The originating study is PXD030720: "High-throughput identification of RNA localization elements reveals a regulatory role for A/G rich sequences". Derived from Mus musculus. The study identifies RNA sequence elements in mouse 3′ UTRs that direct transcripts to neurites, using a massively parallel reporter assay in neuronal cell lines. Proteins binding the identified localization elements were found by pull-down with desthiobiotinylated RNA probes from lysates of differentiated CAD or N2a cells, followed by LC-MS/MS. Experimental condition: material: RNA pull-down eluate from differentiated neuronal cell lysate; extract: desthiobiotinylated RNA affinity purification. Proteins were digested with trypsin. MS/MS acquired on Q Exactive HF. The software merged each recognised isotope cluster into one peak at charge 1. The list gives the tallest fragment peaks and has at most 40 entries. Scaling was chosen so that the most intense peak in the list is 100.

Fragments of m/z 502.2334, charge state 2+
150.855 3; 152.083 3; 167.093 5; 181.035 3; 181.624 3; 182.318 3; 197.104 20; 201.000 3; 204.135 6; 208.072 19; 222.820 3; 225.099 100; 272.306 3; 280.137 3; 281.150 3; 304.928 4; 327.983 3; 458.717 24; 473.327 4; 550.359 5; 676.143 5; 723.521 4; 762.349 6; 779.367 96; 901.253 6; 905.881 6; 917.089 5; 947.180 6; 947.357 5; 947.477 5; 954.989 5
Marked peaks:
204.135 y2 +GK
779.367 y7
458.717 y8(2+) +H
225.099 b2 +SH
762.349 y7-17
197.104 a2
Candidates, best first: {"SHFEANNGK": "90%"}
Mods: none
Elemental formula: C42H62N14O15
Calculated monoisotopic mass: 1002.4519 Da
Precursor mass error: +0.3 ppm
Explained intensity: 68%
Bond coverage: 3 of 8
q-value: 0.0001
Observed mass: 1002.452 Da